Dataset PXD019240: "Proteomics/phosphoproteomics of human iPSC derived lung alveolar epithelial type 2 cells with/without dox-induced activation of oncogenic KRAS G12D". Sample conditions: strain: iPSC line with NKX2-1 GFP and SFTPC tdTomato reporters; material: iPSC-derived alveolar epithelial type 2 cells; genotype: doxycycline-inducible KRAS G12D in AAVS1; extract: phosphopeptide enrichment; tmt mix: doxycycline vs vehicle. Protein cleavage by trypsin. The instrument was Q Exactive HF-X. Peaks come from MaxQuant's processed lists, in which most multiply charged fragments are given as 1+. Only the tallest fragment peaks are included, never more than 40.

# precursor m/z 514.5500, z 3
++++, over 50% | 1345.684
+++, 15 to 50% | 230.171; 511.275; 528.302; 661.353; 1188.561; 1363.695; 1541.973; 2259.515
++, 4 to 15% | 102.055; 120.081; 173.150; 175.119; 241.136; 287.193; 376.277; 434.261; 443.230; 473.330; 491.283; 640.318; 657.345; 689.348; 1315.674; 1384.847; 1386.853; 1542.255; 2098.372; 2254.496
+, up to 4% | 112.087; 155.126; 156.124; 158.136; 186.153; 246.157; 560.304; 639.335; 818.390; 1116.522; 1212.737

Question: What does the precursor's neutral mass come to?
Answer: Using (m/z − 1.00728) × 3, the mass is 1540.628 Da.

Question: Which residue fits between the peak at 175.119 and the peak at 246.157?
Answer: The gap equals 71.038 and corresponds to alanine (A), which has a residue mass of 71.037.

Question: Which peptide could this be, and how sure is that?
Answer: [TMT6plex]-GFGS[Phospho]EEGS[Phospho]RAR, 99%

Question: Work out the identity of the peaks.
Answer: imm(E) = 102.055, imm(R-NH3) = 112.087, imm(F) = 120.081, y1 = 175.119, tag ion = 230.171, y2 = 246.157, b1 = 287.193, b2 = 434.261, b3 = 491.283, y5-H3PO4 = 528.302, b4-H3PO4 = 560.304, y6-H3PO4 = 657.345, b5-H3PO4 = 689.348, b6-H3PO4 = 818.390

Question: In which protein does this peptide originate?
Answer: RNA-binding protein 8A (RBM8A, Q9Y5S9), residues 39 to 49.

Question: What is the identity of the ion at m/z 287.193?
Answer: mz=287.193; ion=b1; description=the first residue (G), charge 1+

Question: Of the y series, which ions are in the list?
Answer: y1 and y2.

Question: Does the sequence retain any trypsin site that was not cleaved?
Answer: The chain stayed uncut after R9, which makes 1.